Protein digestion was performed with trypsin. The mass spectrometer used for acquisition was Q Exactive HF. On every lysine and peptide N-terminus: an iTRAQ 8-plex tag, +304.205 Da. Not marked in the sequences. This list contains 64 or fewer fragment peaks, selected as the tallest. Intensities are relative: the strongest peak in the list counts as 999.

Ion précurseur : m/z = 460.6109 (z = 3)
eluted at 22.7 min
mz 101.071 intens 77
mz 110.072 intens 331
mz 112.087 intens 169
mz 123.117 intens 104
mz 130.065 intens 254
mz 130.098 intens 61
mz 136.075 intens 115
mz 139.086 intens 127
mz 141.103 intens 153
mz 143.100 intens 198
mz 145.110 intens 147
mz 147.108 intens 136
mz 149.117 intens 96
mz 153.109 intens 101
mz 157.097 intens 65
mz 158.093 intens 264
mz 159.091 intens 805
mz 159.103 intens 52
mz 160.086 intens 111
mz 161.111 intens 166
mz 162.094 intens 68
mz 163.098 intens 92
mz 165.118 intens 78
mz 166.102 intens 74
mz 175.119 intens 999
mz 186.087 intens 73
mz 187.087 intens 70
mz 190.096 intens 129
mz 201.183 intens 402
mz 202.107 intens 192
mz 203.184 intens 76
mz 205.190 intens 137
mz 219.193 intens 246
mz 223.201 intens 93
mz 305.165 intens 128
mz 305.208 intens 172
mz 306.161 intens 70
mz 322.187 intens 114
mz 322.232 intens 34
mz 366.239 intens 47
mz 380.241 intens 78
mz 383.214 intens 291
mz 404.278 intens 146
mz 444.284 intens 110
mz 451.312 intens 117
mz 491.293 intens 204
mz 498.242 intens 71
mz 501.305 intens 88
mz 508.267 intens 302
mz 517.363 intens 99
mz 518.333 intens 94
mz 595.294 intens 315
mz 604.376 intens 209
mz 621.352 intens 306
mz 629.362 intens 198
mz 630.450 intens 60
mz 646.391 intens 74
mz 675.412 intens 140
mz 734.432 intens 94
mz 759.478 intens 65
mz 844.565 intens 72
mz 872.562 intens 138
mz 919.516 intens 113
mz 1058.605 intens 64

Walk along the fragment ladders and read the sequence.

The precursor is at m/z 460.6109, its charge is 3+, and its neutral mass is 1378.811 Da.

y series, C-terminal residue first, counted from water plus a proton (19.018):
y1 175.119: +156.101 = R
y2 322.187: +147.068 = F
y3 508.267: +186.080 = W
y4 621.352: +113.085 = L/I
y5 734.432: +113.080 = L/I
y7 919.516: +185.084 = a mass that would fit A + N, or G + Q
From the last y ion to the intact peptide (MH+): 460.30 = R with the terminal +304.21

Starting from a proton (1.007), the b series reads from the N-terminus:
b2 518.333: +517.326 = a mass that would fit G + R, or N + V, after taking off the terminal +304.21
b3 646.391: +128.058 = Q
b4 759.478: +113.087 = L/I
b5 872.562: +113.084 = L/I
Last b ion to whole peptide (MH+, less water): 489.25 = residues not identified by this step

Across the two ladders, b 518.333 to the complement of y 919.516: 57.02 = G

Match: RGQILWFR, calculated mass 1378.814 Da. These steps cannot tell L from I.

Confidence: 99%
Labelled peaks: 101.071 imm. Q; 112.087 imm. R-NH3; 158.093 y1-NH3; 159.091 imm. W; 175.119 y1; 322.187 y2; 380.241 b4++; 501.305 b2-NH3; 508.267 y3; 518.333 b2; 621.352 y4; 629.362 b3-NH3; 646.391 b3; 734.432 y5; 759.478 b4; 844.565 a5; 872.562 b5; 919.516 y7
Likely co-fragmented peptide: WLAIPDHAR, charge 3, m/z 461.60; its peaks: 383.214 y3; 498.242 y4; 595.294 y5; 604.376 b2; 675.412 b3